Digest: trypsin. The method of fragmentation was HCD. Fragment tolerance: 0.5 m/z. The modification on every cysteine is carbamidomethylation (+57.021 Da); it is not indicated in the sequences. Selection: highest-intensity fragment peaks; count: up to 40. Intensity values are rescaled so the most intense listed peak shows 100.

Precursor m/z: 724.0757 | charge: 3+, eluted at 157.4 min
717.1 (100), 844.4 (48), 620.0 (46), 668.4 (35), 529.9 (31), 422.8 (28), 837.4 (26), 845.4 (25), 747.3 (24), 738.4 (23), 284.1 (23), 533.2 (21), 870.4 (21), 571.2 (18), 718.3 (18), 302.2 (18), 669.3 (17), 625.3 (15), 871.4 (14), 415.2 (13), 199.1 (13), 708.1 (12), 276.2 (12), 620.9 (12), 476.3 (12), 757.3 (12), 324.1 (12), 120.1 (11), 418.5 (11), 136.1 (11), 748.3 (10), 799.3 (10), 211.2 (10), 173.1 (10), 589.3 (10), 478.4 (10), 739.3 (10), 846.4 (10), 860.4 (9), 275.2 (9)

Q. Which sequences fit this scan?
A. ATELPLLPPPPSLPTIGAETR
Assignment confidence: 0.99
Lower-ranked matches: none

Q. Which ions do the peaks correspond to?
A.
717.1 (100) y14++, 844.4 (48) y8, 620.0 (46) y12++, 668.4 (35) y13++, 529.9 (31) ?, 422.8 (28) y8++, 837.4 (26) ?, 845.4 (25) y8 isotope, 747.3 (24) y7, 738.4 (23) b7, 284.1 (23) b3-H2O, 533.2 (21) y5, 870.4 (21) ?, 571.2 (18) y11++, 718.3 (18) ?, 302.2 (18) b3, 669.3 (17) ?, 625.3 (15) b6, 871.4 (14) ?, 415.2 (13) b4, 199.1 (13) ?, 708.1 (12) ?, 276.2 (12) y2, 620.9 (12) ?, 476.3 (12) y4, 757.3 (12) ?, 324.1 (12) ?, 120.1 (11) ?, 418.5 (11) ?, 136.1 (11) ?, 748.3 (10) y7 isotope, 799.3 (10) ?, 211.2 (10) ?, 173.1 (10) b2, 589.3 (10) ?, 478.4 (10) ?, 739.3 (10) b7 isotope, 846.4 (10) ?, 860.4 (9) ?, 275.2 (9) ?

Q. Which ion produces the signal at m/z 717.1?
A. m/z 717.1 is labelled y14++, which refers to the last 14 residues (PPPPSLPTIGAETR), charge 2+.

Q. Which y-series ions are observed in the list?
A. y2, y4, y5, y7, y8, y11, y12, y13 and y14.